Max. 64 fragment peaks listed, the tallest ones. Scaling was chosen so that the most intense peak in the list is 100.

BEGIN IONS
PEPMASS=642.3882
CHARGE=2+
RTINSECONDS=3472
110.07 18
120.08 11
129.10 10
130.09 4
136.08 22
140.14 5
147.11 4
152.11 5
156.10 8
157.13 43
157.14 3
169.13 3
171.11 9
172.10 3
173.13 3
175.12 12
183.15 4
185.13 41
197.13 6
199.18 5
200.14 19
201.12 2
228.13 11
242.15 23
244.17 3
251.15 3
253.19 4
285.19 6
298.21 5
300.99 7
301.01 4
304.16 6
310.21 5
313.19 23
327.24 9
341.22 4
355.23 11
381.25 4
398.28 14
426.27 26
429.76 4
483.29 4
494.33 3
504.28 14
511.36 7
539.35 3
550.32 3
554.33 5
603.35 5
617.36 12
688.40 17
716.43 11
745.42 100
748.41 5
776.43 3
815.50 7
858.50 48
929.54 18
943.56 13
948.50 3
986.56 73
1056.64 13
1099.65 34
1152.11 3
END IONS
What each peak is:
y(1): 175.12
y(2): 304.16
y(3): 504.28
y(4): 617.36
y(5): 688.40
y(6): 745.42
y(7): 858.50
y(7)++: 429.76
y(8): 929.54
y(9): 986.56
y(10): 1099.65
y(10)++: 550.32
b(2): 185.13
b(3): 298.21
b(4): 355.23
b(5): 426.27
b(6): 539.35
a(2): 157.13
a(4): 327.24
a(5): 398.28
a(6): 511.36
int. LG: 171.11
int. LGA: 242.15
int. ALGA: 313.19
Best hit: AILGALGALK(+72.02)ER
Confidence: good
Also possible: none in contention
Modified residues: lactylation on K10; Formula: C57H102N16O17; Precursor mass error: +0.7 ppm; Intensity explained: 68%; Bonds covered: 10 of 11; Observed mass: 1282.762 Da; Order not shown by the fragments: A1-I2

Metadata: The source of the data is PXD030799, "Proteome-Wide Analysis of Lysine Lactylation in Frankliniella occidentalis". The sample material stems from Frankliniella sp. BIOUG14947-G11. The sample: material: whole insect; extract: anti-lactyllysine immunoaffinity enrichment. Digestion was done with trypsin. MS instrument: Q Exactive HF | fragmentation: HCD.